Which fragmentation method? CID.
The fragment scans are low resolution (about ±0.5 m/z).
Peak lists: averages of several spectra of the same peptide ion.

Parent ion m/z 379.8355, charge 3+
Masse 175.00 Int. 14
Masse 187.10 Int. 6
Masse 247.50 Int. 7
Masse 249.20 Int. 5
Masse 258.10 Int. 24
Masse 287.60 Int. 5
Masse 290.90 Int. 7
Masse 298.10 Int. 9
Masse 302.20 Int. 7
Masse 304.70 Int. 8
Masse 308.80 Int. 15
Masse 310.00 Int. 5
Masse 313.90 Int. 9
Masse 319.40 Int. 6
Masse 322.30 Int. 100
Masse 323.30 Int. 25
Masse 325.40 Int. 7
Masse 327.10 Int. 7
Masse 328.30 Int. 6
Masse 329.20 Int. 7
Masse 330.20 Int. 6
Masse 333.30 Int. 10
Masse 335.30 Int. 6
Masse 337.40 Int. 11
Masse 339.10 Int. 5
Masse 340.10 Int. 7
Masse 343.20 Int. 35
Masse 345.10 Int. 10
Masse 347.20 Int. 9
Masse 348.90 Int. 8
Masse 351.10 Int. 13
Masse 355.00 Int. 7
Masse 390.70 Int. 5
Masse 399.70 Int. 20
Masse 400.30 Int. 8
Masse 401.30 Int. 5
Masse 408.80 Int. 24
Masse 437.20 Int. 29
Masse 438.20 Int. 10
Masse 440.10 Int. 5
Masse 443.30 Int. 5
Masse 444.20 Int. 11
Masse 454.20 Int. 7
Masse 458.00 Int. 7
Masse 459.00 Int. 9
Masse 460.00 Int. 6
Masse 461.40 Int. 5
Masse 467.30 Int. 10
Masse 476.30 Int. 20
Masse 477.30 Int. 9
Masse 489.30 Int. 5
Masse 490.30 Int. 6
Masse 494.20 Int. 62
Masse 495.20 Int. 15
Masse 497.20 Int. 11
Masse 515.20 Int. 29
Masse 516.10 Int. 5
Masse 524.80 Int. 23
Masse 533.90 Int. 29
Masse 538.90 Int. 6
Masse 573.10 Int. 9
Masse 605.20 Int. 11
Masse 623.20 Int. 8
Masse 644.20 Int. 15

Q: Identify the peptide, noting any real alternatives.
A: ADRGDEGDFR
Assignment confidence: 99%

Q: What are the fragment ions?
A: y1 = 175.00; b2 = 187.10; b5++ = 258.10; y2 = 322.30; b3 = 343.20; b7++ = 351.10; b8++ = 408.80; y3 = 437.20; y3 M+1 = 438.20; y8++ or y4-H2O = 476.30; y4 = 494.20; y4 M+1 = 495.20; b5-H2O = 497.20; b5 = 515.20; b5 M+1 = 516.10; y9++ = 533.90; y5 = 623.20; b6 = 644.20

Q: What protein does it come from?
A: Erythronate-4-phosphate dehydrogenase (pdxB, P05459), residues 150 to 159.

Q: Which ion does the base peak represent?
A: The identity of the m/z 322.30 peak is y2: the last 2 residues (FR), charge 1+.